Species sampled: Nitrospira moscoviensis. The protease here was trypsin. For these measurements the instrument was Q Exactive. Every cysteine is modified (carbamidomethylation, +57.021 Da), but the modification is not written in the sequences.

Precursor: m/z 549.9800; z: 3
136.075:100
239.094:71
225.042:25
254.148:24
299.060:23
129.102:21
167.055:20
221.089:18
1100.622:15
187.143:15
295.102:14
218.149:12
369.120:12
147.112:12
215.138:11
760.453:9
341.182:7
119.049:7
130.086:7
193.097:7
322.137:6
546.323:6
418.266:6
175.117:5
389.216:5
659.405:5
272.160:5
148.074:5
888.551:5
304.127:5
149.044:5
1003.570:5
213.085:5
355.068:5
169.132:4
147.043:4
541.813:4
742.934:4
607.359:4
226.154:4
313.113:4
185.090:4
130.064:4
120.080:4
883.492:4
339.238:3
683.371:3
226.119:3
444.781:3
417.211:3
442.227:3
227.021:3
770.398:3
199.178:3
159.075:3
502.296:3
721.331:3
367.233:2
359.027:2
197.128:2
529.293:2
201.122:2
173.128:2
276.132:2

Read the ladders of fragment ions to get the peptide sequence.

Taking the precursor at m/z 549.9800 with its charge of 3+, we get a neutral mass of 1646.918 Da.

Reading the y ions from the C-terminus, with water plus a proton (19.018) as the start:
y1 147.112: +128.094 = K
y2 218.149: +71.037 = A
y4 418.266: +200.117 = perhaps L/I + S, or T + V (order unknown)
y5 546.323: +128.057 = Q
y6 659.405: +113.082 = L/I
y7 760.453: +101.048 = T
y8 888.551: +128.098 = K
y9 1003.570: +115.019 = D
y10 1100.622: +97.052 = P
Step from the final y ion to the whole peptide (MH+): 547.30 = a gap (residues unknown)

With a proton (1.007) as the starting point, the b ladder from the N-terminus reads:
b2 221.089: +220.082 = perhaps G + Y (order unknown)
b3 322.137: +101.048 = T

From b 322.137, y 1100.622 and the neutral mass: 226.17 = possibly L/I + L/I

That gives <220.082>T<226.17>PDKTLQ<200.117>AK; these steps do not settle the rest. I and L are not distinguished.

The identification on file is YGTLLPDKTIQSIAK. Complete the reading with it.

220.082 Da is YG, whose residues add up to 220.085.
226.17 Da is LL, whose residues add up to 226.168.
200.117 Da is SI, whose residues add up to 200.116.
The peptide's calculated mass is 1646.924 Da.

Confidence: secure, 99%
Peak identities:
136.075 → imm(Y)
254.148 → int. GTL-H2O
129.102 → y1-H2O
221.089 → b2
1100.622 → y10
187.143 → int. TL-CO
218.149 → y2
147.112 → y1
215.138 → int. TL
760.453 → y7
341.182 → int. PDK
130.086 → y1-NH3
193.097 → a2
322.137 → b3
546.323 → y5
418.266 → y4
659.405 → y6
272.160 → int. GTL
888.551 → y8
304.127 → b3-H2O
1003.570 → y9
213.085 → int. PD
541.813 → y10-H2O++
742.934 → y14++
607.359 → y11++
185.090 → int. PD-CO
683.371 → int. PDKTIQ
444.781 → y8++
417.211 → b4-H2O
442.227 → int. PDKT
159.075 → int. GT
502.296 → y9++
197.128 → int. TL-H2O
529.293 → y5-NH3
201.122 → y2-NH3